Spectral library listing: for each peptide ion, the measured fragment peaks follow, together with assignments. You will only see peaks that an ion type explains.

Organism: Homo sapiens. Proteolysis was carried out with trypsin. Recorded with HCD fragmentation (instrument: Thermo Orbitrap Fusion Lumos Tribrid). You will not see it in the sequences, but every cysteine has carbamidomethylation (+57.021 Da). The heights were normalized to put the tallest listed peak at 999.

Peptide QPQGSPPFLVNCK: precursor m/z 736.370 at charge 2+
101.0706 175 a1
120.0805 632 imm(F)
208.1073 462 b2-H2O
209.0915 272 b2-NH3
245.1265 160 internal PF
307.1429 671 y2
337.1502 720 b3-NH3
342.1813 209 internal PPF
404.1585 173 y3-NH3
421.1868 406 y3
455.2665 261 internal PPFL
480.2200 196 b5-H2O
487.7589 328 y8(2+)
520.2560 313 y4
554.3344 357 internal PPFLV
633.3387 272 y5
727.3707 209 p-H2O(2+)
821.3987 346 b8-H2O
877.4594 330 y7
934.4756 318 b9-H2O
974.5129 999 y8
Certainty: high

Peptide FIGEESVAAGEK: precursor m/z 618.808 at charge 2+
86.0963 802 imm(L/I)
120.0806 929 imm(F)
129.1022 143 y1-H2O
130.0866 94 y1-NH3
147.1127 175 y1
159.0765 94 internal GE-CO
187.0709 116 internal GE
187.1072 82 internal SV
200.1039 71 internal AAG
233.1647 999 a2
258.1447 95 y2-H2O
261.1585 153 b2
333.1769 173 y3
404.2147 280 y4
475.2512 306 y5
574.3234 65 y6
661.3520 101 y7
976.4608 371 y10
Certainty: high

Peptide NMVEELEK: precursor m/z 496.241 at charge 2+
84.0442 190 imm(E-H2O)
84.0805 243 imm(K-NH3)
86.0961 999 imm(L/I)
87.0550 158 a1
102.0544 177 imm(E)
104.0526 149 imm(M)
129.1018 355 y1-H2O
130.0858 206 y1-NH3
147.1124 340 y1
218.0953 384 a2
229.0635 119 b2-NH3
246.0903 123 b2
258.1441 230 y2-H2O
276.1541 188 y2
358.1609 251 internal VEE
372.1780 108 internal EEL
389.2392 198 y3
518.2810 154 y4
629.3141 123 y5-H2O
647.3223 386 y5
746.3953 201 y6
Certainty: high

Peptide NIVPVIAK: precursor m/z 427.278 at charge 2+
84.0804 145 imm(K-NH3)
86.0961 924 imm(L/I)
87.0550 70 a1
129.1017 108 y1-H2O
130.0858 71 y1-NH3
147.1124 138 y1
169.1331 290 internal VP-CO
197.1278 494 internal VP
200.1388 999 a2
218.1494 178 y2
228.1338 145 b2
264.1802 57 y5(2+)
296.1964 150 internal VPV
310.2123 212 internal IVP
331.2338 239 y3
381.2500 103 internal PVIA
409.2820 72 internal IVPV
527.3564 272 y5
626.4244 71 y6
Certainty: high

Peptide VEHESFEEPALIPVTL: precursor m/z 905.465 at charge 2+
110.0712 97 imm(H)
120.0806 89 imm(F)
169.1332 999 internal PV-CO
197.1281 639 internal PV
201.1235 101 a2
215.1394 75 y2-H2O
227.1024 72 internal EP
233.1490 573 y2
267.1080 110 internal EH
280.1654 72 internal PVT-H2O
282.1808 97 internal PAL
298.1413 68 internal EPA
298.1758 443 internal PVT
366.1773 272 b3
411.2594 199 y4-H2O
429.2706 561 y4
495.2210 325 b4
542.7344 90 b9(2+)
564.2479 79 b5-H2O
582.2529 259 b5
701.3305 80 a6
711.3090 227 b6-H2O
729.3193 237 b6
840.3565 92 b7-H2O
858.3613 486 b7
959.4121 108 a8
969.3898 152 b8-H2O
987.4047 837 b8
1137.4871 86 b10-H2O
1155.4932 411 b10
1268.5819 210 b11
1381.6725 94 b12
Certainty: high